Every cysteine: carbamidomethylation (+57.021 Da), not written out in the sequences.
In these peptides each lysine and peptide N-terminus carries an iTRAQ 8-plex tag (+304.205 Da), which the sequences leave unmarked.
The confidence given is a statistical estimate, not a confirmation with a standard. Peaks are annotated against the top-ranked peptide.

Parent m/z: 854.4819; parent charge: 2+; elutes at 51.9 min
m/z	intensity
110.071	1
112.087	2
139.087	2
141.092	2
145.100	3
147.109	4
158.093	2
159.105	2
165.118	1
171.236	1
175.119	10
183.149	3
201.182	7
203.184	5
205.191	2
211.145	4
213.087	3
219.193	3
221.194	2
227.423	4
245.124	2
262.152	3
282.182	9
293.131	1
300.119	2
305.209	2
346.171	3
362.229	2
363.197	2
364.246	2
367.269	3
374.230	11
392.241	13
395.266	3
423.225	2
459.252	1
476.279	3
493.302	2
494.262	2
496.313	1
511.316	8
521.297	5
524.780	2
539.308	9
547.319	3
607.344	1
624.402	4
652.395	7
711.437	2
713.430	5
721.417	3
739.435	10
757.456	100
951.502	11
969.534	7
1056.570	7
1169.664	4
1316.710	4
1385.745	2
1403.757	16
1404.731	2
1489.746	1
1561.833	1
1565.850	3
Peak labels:
112.09: imm(R-NH3)
158.09: y1-NH3
175.12: y1
183.15: int. PL-CO
211.15: int. PL
213.09: int. PD
245.12: y2-NH3
262.15: y2
282.18: int. PLA
300.12: int. SPD
346.17: y3-NH3
363.20: y3
364.25: a1
392.24: b1
395.27: int. PLAL
423.23: int. PDPL
459.25: y4-NH3
476.28: y4
494.26: int. PDPLA
496.31: int. PLALT
511.32: a2
521.30: b2-H2O
539.31: b2
547.32: y5
607.34: int. PDPLAL
624.40: a3
652.40: b3
711.44: a4
721.42: b4-H2O
739.44: b4
757.46: y7
951.50: b6
969.53: y9
1056.57: y10
1169.66: y11
1316.71: y12
Peptide call: SFLSPDPLALTSR 99%
Theoretical neutral mass: 1706.9510 Da; Precursor mass error: -1.0 ppm; Cleavages seen: 10 of 12; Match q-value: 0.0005; Order not shown by the fragments: P5-D6, P7-L8

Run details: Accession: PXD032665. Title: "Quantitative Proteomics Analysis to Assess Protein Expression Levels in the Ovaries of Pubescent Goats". The sample originates from Capra hircus. Sample details: strain: Anhui white goat; material: ovary; itraq mix: prepubertal and pubertal ovaries. Peptides were produced with trypsin as the protease. Mass spectrometer: Q Exactive HF.